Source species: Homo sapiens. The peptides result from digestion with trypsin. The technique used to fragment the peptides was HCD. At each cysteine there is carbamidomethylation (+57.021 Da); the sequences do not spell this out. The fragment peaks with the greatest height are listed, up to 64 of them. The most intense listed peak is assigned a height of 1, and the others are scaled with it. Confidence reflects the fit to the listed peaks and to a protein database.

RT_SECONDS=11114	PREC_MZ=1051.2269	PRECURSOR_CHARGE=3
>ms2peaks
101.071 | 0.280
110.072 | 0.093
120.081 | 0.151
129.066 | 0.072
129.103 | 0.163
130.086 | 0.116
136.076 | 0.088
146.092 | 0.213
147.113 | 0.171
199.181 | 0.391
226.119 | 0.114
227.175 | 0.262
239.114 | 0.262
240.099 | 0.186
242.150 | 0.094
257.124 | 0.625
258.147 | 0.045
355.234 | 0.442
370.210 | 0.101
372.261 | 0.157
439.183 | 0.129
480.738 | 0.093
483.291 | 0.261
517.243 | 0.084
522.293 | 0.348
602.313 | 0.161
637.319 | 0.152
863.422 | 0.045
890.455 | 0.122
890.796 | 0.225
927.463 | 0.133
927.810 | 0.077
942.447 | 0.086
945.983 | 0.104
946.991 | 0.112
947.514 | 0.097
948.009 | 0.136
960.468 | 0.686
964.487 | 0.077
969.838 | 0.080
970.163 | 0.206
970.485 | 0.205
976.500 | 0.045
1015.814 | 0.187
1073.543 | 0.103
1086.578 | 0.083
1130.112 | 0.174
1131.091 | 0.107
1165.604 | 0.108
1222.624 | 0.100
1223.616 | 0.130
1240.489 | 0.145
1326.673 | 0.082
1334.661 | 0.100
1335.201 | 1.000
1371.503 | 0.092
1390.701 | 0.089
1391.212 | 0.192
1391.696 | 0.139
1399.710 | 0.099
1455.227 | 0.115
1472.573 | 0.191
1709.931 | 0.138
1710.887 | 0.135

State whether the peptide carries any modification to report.
Yes. Modification list: deamidation on N24.

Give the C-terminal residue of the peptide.
Lysine (K).

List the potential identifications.
LIQQPQNASMFVNRPALGILPPEN[Deamidated]FVEK
Confidence: near certain

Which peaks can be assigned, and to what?
ion	m/z
y1	147.113
y4	522.293
y5	637.319
y7	863.422
y8	960.468
y8(2+)	480.738
y9	1073.543
y17(2+)	947.514
y19(2+)	1086.578
y21(2+)	1165.604
y22(2+)	1222.624
y24(2+)	1335.201
b2	227.175
b3	355.234
b4	483.291
y1-H2O	129.103
y1-NH3	130.086
y2-H2O	258.147
y8-H2O	942.447
y24-NH3(2+)	1326.673
y25-NH3(2+)	1390.701
a2	199.181
int(QP)	226.119
int(IQ)	242.150
int(QQ)	257.124
int(IQQ)	370.210
int(PPEN[Deamidated])	439.183
imm. Q	101.071
imm. F	120.081
y17(2+) iso1	948.009
y25-NH3(2+) iso1	1391.212

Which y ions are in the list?
y1, y4, y5, y7, y8, y9, y17, y19, y21, y22 and y24.

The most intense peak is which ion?
m/z 1335.201 = y24(2+); the last 24 residues (PQNASMFVNRPALGILPPENFVEK), charge 2+.